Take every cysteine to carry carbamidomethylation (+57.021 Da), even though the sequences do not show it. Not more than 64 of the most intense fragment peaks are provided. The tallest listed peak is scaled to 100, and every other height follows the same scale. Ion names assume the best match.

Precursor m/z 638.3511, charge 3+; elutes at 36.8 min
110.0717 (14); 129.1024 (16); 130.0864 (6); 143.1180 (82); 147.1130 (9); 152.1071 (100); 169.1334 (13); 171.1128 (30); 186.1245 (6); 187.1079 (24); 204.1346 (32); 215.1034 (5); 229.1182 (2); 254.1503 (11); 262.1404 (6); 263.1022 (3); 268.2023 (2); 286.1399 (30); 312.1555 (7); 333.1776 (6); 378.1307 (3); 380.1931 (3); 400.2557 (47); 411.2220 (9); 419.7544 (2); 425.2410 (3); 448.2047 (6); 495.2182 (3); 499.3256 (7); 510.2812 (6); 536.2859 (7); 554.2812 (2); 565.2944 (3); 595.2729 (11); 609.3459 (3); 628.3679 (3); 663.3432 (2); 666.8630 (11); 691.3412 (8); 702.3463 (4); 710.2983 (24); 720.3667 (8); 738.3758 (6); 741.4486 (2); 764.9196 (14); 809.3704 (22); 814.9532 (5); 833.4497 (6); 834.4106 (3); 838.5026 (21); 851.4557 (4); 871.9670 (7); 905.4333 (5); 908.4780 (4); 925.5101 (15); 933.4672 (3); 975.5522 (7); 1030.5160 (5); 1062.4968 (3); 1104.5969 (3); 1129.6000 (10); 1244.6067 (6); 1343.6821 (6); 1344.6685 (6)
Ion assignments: {"147.11": "y1", "204.13": "y2", "152.11": "y3++", "400.26": "y4", "499.33": "y5", "628.37": "y6", "741.45": "y7", "838.50": "y8", "419.75": "y8++", "975.55": "y9", "1104.60": "y10", "609.35": "y11++", "666.86": "y12++", "764.92": "y13++", "871.97": "y15++", "171.11": "b2", "286.14": "b3", "129.10": "y1-H2O", "130.09": "y1-NH3", "186.12": "y2-H2O", "187.11": "y2-NH3", "143.12": "a2", "215.10": "DV internal", "229.12": "LD internal", "254.15": "PVG internal", "312.16": "K[Crotonyl]D internal", "380.19": "LEH internal", "411.22": "DVK[Crotonyl] internal", "425.24": "K[Crotonyl]DL internal", "495.22": "DLEH internal", "554.28": "K[Crotonyl]DLE internal", "110.07": "imm H"}
Candidates, best first:
1. GLDVK[Crotonyl]DLEHPIEVPVGK: confident
Modified residues: crotonylation on K5; Elemental formula: C87H141N21O27; Monoisotopic mass: 1912.0306 Da; Precursor mass error: +0.5 ppm; Explained intensity: 70%; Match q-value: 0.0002; Protein: ATP synthase subunit beta (atpD, P0ABB6); Protein's organism: Escherichia coli

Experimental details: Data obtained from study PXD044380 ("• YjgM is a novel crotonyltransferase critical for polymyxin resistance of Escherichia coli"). This one is from Escherichia coli. Conditions of this sample: material: whole-cell protein; genotype: wild type; extract: crotonyl-lysine peptide enrichment. The digesting enzyme was trypsin. The mass spectrometer used was Q Exactive, with HCD as the fragmentation method.